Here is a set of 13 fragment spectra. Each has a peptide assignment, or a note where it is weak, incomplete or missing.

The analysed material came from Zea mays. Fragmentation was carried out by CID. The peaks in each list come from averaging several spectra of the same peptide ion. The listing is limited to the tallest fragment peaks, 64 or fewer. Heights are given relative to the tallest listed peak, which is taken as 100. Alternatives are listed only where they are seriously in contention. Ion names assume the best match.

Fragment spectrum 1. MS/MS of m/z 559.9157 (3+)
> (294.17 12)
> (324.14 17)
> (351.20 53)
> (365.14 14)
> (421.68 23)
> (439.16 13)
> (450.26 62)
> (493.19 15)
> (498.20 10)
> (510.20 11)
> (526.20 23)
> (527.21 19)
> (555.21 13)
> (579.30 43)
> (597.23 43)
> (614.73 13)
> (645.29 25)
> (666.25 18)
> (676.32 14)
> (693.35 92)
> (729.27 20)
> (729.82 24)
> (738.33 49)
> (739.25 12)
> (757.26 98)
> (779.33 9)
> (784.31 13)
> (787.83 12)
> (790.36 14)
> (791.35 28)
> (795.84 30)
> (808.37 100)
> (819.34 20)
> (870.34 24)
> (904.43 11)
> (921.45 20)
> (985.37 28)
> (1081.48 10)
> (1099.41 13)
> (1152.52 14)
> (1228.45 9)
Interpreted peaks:
808.37: y(7)+
757.26: b(6)+
693.35: y(6)+
450.26: y(4)+
351.20: y(3)+
738.33: y(12)++
579.30: y(5)+
597.23: b(5)+
795.84: y(13)++
985.37: b(8)+
791.35: y(7)-NH3+
645.29: y(11)++
870.34: b(7)+
729.82: y(12)-NH3++
526.20: b(4)+
729.27: a(6)+
921.45: y(8)+
324.14: internal WH
493.19: b(8)++
676.32: y(6)-NH3+
790.36: y(7)-H2O+
1152.52: y(10)+
614.73: b(10)++
439.16: internal DWH
555.21: internal WHAC(+57.02)
1099.41: b(9)+
294.17: y(2)+
739.25: b(6)-H2O+
510.20: internal DWHA
904.43: y(8)-NH3+
1081.48: y(9)+
498.20: a(4)+
1228.45: b(10)+
Sequence: SDWHAC(+57.02)LDNEVGFK
Certainty: near certain, 99%

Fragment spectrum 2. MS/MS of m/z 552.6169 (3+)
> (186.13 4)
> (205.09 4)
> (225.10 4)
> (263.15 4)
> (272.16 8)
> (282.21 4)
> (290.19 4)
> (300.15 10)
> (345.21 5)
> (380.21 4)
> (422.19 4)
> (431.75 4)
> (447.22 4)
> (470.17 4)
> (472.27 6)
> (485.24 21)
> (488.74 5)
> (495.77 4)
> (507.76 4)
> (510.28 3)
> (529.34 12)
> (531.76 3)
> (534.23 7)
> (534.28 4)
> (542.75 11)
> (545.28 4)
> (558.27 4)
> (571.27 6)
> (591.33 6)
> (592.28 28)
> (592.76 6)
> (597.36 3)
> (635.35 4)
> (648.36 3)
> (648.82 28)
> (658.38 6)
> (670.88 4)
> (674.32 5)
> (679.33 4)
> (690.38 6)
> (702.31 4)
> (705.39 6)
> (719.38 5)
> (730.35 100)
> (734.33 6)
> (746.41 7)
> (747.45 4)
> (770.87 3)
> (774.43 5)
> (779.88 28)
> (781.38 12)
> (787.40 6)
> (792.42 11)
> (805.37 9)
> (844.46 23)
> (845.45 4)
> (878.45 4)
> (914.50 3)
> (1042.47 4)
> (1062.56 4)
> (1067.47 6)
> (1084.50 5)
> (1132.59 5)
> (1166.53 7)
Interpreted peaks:
730.35: y(11)++
648.82: y(10)++
779.88: y(12)++
592.28: y(9)++
485.24: y(7)++
542.75: y(8)++
805.37: y(6)-NH3+
272.16: y(2)+
534.23: y(8)-NH3++
1166.53: y(9)-NH3+
591.33: y(4)+
734.33: y(5)-NH3+
1067.47: y(8)-NH3+
1084.50: y(8)+
770.87: y(12)-H2O++
Sequence: PVYLVDFAC(+57.02)YRPR
Certainty: near certain, 99%

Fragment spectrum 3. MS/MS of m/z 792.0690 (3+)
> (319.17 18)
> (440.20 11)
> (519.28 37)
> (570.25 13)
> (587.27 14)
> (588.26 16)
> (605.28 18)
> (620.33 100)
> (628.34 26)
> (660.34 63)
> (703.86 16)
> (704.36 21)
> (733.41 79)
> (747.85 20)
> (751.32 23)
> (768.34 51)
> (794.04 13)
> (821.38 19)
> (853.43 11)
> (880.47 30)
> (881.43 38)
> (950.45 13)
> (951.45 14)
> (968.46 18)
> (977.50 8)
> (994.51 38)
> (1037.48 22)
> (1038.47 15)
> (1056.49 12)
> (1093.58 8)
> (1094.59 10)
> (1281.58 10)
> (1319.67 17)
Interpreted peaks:
620.33: y(6)+
733.41: y(7)+
660.34: y(12)++
768.34: b(6)+
881.43: b(7)+
994.51: y(9)+
519.28: y(5)+
880.47: y(8)+
751.32: b(6)-NH3+
1037.48: b(9)-H2O+
704.36: y(13)++ iso1
968.46: b(8)+
319.17: y(3)+
605.28: b(5)+
1319.67: y(12)+
703.86: y(13)++
1038.47: b(9)-H2O+ iso1
951.45: b(8)-H2O+ iso1
587.27: b(5)-H2O+
950.45: b(8)-H2O+
440.20: internal PEVN
853.43: a(7)+
1281.58: b(11)+
1094.59: y(10)+ iso1
1093.58: y(10)+
977.50: y(9)-NH3+
Sequence: QFITDYISSPEVNFLTSISGR
Certainty: near certain, 99%

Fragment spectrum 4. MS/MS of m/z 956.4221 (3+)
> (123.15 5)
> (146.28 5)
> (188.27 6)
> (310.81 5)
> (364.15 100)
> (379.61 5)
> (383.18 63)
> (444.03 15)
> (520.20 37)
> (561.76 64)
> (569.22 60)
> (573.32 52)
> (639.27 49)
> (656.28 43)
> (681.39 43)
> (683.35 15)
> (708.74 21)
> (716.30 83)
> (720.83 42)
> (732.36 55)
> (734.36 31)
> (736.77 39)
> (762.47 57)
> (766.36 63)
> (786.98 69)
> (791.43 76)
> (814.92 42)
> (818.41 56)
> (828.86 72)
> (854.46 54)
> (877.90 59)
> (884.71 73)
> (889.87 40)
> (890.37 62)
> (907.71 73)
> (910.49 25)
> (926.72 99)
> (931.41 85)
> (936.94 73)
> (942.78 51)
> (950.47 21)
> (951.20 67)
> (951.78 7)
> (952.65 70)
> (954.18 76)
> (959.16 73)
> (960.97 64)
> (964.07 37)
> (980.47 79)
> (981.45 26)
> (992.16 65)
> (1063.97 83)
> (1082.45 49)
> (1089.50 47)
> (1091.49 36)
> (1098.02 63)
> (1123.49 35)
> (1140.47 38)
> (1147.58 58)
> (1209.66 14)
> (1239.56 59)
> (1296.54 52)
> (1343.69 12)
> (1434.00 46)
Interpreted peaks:
980.47: y(7)+
828.86: b(15)++
890.37: y(14)++ iso1
1296.54: b(22)++
1089.50: b(10)+
889.87: y(14)++
1140.47: y(8)+
1123.49: y(8)-NH3+
981.45: y(7)+ iso1
Sequence: TDGADHFFVVPHDFAAC(+57.02)FHYQEEK
Certainty: toss-up, 60%

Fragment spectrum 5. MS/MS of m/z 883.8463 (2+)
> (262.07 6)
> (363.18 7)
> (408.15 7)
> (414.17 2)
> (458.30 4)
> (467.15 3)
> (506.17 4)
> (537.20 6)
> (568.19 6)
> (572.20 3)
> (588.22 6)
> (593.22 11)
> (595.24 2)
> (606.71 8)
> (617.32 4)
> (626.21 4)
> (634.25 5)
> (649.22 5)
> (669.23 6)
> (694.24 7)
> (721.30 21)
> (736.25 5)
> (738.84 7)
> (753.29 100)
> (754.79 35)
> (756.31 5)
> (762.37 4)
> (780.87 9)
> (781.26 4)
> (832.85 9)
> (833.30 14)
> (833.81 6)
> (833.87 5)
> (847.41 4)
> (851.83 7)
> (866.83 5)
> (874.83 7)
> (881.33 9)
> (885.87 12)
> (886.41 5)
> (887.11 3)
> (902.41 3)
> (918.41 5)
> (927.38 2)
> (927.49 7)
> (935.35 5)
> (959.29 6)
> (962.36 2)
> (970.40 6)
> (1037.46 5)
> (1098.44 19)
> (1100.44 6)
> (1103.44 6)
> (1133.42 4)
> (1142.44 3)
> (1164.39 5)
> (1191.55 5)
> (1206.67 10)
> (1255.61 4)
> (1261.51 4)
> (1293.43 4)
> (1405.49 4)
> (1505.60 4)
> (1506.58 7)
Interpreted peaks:
753.29: y(12)++
721.30: y(12)-CH4SO++
1098.44: y(9)+
833.30: y(13)++
363.18: y(3)+
408.15: internal PM(+15.99)Y
874.83: precursor-H2O++
851.83: precursor-CH4SO++
1506.58: y(12)+ iso1
833.81: y(13)++ iso1
970.40: y(8)+
669.23: b(5)+
506.17: b(4)+
1505.60: y(12)+
1261.51: y(10)+
Sequence: TC(+57.02)PM(+15.99)YQSQC(+57.02)MTSEK
Certainty: very likely, 90%

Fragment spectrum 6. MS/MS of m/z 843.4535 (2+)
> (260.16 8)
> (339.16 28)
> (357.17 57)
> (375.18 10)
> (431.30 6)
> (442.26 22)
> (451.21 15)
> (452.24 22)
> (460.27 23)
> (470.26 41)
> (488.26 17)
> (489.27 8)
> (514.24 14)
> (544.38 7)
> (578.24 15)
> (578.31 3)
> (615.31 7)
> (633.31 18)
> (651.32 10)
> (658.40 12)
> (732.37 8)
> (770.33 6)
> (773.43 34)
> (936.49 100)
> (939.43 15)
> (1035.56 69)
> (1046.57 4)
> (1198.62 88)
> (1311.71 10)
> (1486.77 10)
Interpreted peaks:
936.49: y(8)+
1198.62: y(10)+
1035.56: y(9)+
357.17: b(4)-H2O+
470.26: b(5)-H2O+
773.43: y(7)+
460.27: a(5)+
633.31: b(6)-H2O+
488.26: b(5)+
451.21: internal SSIY
658.40: y(6)+
651.32: b(6)+
1311.71: y(11)+
375.18: b(4)+
260.16: a(3)+
732.37: b(7)-H2O+
Sequence: SLSSIYVYDDLAVLK
Certainty: very likely, 90%

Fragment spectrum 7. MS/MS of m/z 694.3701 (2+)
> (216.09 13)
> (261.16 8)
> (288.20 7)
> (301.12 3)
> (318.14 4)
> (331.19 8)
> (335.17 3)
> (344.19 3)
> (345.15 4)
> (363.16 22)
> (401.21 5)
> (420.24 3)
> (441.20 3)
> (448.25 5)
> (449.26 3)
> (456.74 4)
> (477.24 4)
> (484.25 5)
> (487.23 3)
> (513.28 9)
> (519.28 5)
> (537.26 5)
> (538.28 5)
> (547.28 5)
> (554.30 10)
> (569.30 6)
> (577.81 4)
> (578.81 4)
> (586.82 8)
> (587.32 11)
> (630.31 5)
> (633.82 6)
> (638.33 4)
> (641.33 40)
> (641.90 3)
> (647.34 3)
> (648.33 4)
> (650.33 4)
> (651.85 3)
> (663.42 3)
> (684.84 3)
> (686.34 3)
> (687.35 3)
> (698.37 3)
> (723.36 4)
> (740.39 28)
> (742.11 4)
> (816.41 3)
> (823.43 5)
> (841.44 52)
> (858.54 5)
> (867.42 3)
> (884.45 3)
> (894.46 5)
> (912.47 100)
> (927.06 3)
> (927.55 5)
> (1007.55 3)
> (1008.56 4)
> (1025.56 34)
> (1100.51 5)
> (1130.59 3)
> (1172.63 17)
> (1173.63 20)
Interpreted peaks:
912.47: y(8)+
841.44: y(7)+
641.33: y(5)+
1025.56: y(9)+
740.39: y(6)+
363.16: b(3)+
1173.63: y(10)+ iso1
1172.63: y(10)+
216.09: b(2)+
587.32: y(10)++ iso1
554.30: y(4)+
513.28: y(9)++
586.82: y(10)++
261.16: internal FL
288.20: y(2)+
630.31: b(6)-H2O+
547.28: b(5)+
1100.51: b(10)+
537.26: y(4)-NH3+
519.28: a(5)+
823.43: y(7)-H2O+
894.46: y(8)-H2O+
723.36: y(6)-NH3+
456.74: y(8)++
577.81: y(10)-H2O++
477.24: b(9)-H2O++
648.33: b(6)+
1008.56: y(9)-NH3+
345.15: b(3)-H2O+
1007.55: y(9)-H2O+
335.17: a(3)+
816.41: b(8)-H2O+
Sequence: SQFLATVSHEIR
Certainty: near certain, 99%

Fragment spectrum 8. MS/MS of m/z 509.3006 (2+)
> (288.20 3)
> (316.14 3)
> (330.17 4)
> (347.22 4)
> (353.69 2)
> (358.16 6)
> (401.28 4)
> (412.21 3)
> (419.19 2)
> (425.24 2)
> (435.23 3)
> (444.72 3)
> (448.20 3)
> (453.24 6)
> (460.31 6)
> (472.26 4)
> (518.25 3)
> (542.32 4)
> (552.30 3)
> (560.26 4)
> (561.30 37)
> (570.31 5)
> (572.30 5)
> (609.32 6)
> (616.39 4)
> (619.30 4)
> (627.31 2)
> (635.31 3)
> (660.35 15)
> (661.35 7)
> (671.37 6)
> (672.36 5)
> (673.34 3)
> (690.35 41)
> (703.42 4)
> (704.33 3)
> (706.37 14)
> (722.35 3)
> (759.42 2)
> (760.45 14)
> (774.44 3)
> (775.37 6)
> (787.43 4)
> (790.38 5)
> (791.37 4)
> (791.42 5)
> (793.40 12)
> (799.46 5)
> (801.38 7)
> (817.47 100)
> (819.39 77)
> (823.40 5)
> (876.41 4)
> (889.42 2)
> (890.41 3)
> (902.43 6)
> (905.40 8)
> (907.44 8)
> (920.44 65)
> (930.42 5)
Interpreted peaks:
817.47: y(9)+
760.45: y(8)+
460.31: y(4)+
671.37: b(8)+
799.46: y(9)-H2O+
347.22: y(3)+
616.39: y(6)+
703.42: y(7)+
Sequence: SIGGSGVLVTK
Certainty: near certain, 99%

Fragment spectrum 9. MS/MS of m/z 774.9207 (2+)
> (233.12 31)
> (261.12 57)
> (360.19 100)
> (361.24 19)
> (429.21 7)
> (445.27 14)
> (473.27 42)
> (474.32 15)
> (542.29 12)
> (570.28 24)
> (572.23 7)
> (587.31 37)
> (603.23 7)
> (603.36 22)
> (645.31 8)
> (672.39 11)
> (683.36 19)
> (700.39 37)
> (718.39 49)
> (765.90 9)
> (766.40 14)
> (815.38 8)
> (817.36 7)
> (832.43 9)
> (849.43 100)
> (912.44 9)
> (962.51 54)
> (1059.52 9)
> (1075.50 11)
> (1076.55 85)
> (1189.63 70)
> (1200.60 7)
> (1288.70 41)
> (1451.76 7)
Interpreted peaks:
849.43: y(7)+
360.19: b(3)+
1076.55: y(9)+
1189.63: y(10)+
261.12: b(2)+
962.51: y(8)+
718.39: y(6)+
473.27: b(4)+
1288.70: y(11)+
587.31: b(5)+
700.39: b(6)+
233.12: a(2)+
570.28: b(5)-NH3+
603.36: y(5)+
361.24: y(3)+
683.36: b(6)-NH3+
474.32: y(4)+
766.40: precursor-NH3++
445.27: a(4)+
1075.50: b(9)+
672.39: a(6)+
765.90: precursor-H2O++
1059.52: y(9)-NH3+
1451.76: y(12)+
Sequence: PYVINLMDELTLK
Certainty: near certain, 99%

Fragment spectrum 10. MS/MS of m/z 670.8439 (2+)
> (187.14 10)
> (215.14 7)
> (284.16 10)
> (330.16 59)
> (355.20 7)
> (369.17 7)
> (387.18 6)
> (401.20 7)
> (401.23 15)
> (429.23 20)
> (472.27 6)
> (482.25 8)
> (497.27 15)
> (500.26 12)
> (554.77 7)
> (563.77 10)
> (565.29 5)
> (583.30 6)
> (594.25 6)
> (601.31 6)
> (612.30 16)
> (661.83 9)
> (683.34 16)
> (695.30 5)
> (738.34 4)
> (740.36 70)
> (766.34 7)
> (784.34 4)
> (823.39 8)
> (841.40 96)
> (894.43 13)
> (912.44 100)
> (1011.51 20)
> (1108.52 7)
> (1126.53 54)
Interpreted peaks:
912.44: y(10)+
841.40: y(9)+
740.36: y(8)+
330.16: b(3)+
1126.53: y(12)+
1011.51: y(11)+
429.23: b(4)+
683.34: y(7)+
612.30: y(6)+
497.27: y(5)+
401.23: a(4)+
894.43: y(10)-H2O+
500.26: b(5)+
284.16: y(2)+
563.77: y(12)++
187.14: a(2)+
661.83: precursor-H2O++
482.25: b(5)-H2O+
823.39: y(9)-H2O+
355.20: y(3)+
1108.52: y(12)-H2O+
215.14: b(2)+
554.77: y(12)-H2O++
387.18: internal DVAT
601.31: b(6)+
583.30: b(6)-H2O+
472.27: a(5)+
Sequence: TIDVATGADAAAHK
Certainty: near certain, 99%

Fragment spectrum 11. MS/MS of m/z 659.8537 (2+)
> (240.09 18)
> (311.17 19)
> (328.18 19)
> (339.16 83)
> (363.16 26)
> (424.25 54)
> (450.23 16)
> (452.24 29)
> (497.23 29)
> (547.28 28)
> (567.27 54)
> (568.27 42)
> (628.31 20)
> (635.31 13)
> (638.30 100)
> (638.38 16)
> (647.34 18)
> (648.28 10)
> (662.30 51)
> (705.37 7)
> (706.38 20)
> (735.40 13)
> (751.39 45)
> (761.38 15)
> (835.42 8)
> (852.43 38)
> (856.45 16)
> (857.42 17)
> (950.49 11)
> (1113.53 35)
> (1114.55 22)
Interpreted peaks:
638.30: b(6)-NH3+
339.16: b(3)-NH3+
567.27: b(5)-NH3+
751.39: b(7)-NH3+
568.27: b(5)-NH3+ iso1
852.43: b(8)-NH3+
1113.53: b(10)-NH3+
452.24: b(4)-NH3+
647.34: y(6)-NH3+
240.09: b(2)-NH3+
450.23: y(4)+
735.40: y(7)+
Sequence: QQVLDALTNFVA
Certainty: toss-up, 60%

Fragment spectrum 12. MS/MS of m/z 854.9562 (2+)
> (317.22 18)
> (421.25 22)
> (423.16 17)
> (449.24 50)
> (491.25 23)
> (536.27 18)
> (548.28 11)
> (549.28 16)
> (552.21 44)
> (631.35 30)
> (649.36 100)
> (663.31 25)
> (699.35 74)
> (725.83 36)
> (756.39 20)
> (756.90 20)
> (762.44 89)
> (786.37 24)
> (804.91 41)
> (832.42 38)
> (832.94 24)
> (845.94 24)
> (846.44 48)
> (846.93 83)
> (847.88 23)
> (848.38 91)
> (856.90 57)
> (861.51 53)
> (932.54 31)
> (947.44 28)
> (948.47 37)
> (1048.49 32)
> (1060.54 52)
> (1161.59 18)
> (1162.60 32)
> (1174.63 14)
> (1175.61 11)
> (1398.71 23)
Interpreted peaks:
649.36: b(6)+
848.38: y(9)+
762.44: b(7)+
846.93: precursor-NH3++ iso1
699.35: y(14)++
861.51: b(8)+
1060.54: y(11)+
449.24: b(4)+
846.44: precursor-NH3++
932.54: b(9)+
631.35: b(6)-H2O+
947.44: y(10)+
663.31: y(7)+
845.94: precursor-H2O++
491.25: y(5)+
421.25: a(4)+
1161.59: b(11)+
536.27: b(5)+
548.28: y(6)+
Sequence: TPIHSILVANN(+0.98)GMAAAK
Certainty: near certain, 98%

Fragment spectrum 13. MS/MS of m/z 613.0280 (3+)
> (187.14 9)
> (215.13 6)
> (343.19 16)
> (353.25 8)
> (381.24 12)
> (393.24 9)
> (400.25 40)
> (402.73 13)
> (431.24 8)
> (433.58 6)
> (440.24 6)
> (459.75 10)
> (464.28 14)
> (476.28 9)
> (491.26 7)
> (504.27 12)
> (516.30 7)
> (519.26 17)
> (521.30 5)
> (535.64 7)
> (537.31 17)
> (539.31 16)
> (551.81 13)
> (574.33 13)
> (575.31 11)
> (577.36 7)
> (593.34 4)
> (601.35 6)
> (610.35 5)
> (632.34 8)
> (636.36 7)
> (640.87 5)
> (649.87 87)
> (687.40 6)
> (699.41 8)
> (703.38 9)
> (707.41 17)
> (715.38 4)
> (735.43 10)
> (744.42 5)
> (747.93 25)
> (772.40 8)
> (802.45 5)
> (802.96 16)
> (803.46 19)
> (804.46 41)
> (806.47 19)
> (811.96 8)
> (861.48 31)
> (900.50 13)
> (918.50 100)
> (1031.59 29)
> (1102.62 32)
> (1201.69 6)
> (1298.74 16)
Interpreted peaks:
918.50: y(10)+
649.87: y(14)++
804.46: y(8)+
400.25: y(4)+
1102.62: y(12)+
861.48: y(9)+
1031.59: y(11)+
747.93: y(16)++
806.47: b(8)+
707.41: y(7)+
537.31: y(5)+
1298.74: y(14)+
539.31: b(5)+
343.19: b(3)+
464.28: internal PVPVA
551.81: y(12)++
402.73: y(8)++
381.24: internal PVAI
459.75: y(10)++
735.43: b(7)+
393.24: internal PVPV
187.14: a(2)+
699.41: y(15)++
431.24: y(9)++
811.96: y(17)++
577.36: internal PVPVAI
636.36: b(6)+
516.30: y(11)++
215.13: b(2)+
440.24: b(4)+
1201.69: y(13)+
601.35: y(13)++
521.30: b(5)-H2O+
Sequence: TLQPVPVAIGGPGLHPGVK
Certainty: near certain, 99%